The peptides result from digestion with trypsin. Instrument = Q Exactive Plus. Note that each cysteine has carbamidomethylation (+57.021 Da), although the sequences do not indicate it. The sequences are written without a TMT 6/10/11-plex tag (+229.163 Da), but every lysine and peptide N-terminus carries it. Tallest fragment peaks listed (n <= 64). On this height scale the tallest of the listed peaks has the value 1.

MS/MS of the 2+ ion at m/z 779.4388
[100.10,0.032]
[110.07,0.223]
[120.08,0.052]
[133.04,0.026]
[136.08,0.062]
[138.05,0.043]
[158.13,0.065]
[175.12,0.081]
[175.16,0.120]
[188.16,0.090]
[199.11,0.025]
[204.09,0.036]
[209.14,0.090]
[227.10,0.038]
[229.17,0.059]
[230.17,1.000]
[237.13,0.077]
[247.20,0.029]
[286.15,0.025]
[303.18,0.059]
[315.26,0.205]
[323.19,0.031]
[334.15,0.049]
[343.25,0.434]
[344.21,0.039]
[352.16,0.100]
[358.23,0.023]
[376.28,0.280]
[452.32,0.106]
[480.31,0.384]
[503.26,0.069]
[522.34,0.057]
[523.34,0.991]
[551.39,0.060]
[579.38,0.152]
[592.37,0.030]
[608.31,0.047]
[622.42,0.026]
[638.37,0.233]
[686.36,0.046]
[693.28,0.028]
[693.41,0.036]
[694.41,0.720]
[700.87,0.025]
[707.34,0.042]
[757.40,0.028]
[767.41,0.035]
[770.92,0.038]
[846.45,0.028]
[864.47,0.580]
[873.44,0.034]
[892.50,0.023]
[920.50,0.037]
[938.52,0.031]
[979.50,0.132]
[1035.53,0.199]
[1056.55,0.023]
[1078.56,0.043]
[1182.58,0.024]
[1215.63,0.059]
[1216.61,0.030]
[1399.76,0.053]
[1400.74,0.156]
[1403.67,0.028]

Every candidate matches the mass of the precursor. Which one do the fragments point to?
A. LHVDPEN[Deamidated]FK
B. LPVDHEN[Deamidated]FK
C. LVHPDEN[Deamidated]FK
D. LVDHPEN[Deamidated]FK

A, i.e. LHVDPEN[Deamidated]FK.

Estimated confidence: very strong, 99%
Fragment ions:
- 110.07: imm(H)
- 120.08: imm(F)
- 199.11: int. PE-CO
- 209.14: int. HV-CO
- 227.10: int. PE
- 230.17: intact tag
- 237.13: int. HV
- 315.26: a1
- 343.25: b1
- 352.16: int. HVD
- 376.28: y1
- 452.32: a2
- 480.31: b2
- 523.34: y2
- 551.39: a3
- 579.38: b3
- 608.31: y8 2+
- 638.37: y3
- 694.41: b4
- 767.41: y4
- 770.92: prec-NH3 2+
- 846.45: y5-H2O
- 864.47: y5
- 892.50: a6
- 920.50: b6
- 979.50: y6
- 1035.53: b7
- 1078.56: y7
- 1215.63: y8